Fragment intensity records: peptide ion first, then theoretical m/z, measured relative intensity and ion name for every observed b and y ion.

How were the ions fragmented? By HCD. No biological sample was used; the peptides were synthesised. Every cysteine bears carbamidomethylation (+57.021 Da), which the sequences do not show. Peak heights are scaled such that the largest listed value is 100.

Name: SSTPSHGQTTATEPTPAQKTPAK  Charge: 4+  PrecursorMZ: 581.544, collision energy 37
147.113 14 y1
175.071 22 b2
218.150 6 y2
315.203 33 y3
346.870 1 y10 3+
372.224 4 y7 2+
373.172 1 b4
416.250 15 y4
420.751 100 y8 2+
442.199 1 b9 2+
471.274 8 y9 2+
519.801 34 y10 2+
544.345 13 y5
578.765 2 b12 2+
584.322 3 y11 2+
597.263 1 b6
634.846 5 y12 2+
670.364 5 y13 2+
672.404 12 y6
683.352 2 y20 3+
720.888 2 y14 2+
743.441 16 y7
782.343 4 b8
826.382 2 b17 2+
840.494 90 y8
883.390 3 b9
941.541 9 y9
984.438 2 b10
1038.594 34 y10
1167.637 2 y11
1268.684 2 y12

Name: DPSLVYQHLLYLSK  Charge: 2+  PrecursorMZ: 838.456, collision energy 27
147.113 7 y1
213.087 5 b2
234.145 22 y2
300.119 21 b3
347.229 12 y3
413.203 15 b4
510.292 16 y4
512.271 21 b5
623.376 12 y5
675.335 6 b6
688.900 8 y11 2+
732.417 9 y12 2+
736.460 12 y6
780.943 100 y13 2+
803.393 6 b7
873.519 17 y7
940.452 6 b8
1001.578 11 y8
1053.536 8 b9
1164.641 42 y9
1263.710 28 y10
1442.768 5 b12

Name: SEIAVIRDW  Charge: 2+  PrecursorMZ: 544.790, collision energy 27
205.097 95 y1
217.082 74 b2
320.124 3 y2
330.166 29 b3
344.692 2 y5 2+
401.203 21 b4
436.753 9 y7 2+
476.225 14 y3
500.271 6 b5
501.274 5 y8 2+
589.309 51 y4
688.378 61 y5
759.415 100 y6
769.457 5 b7
872.499 48 y7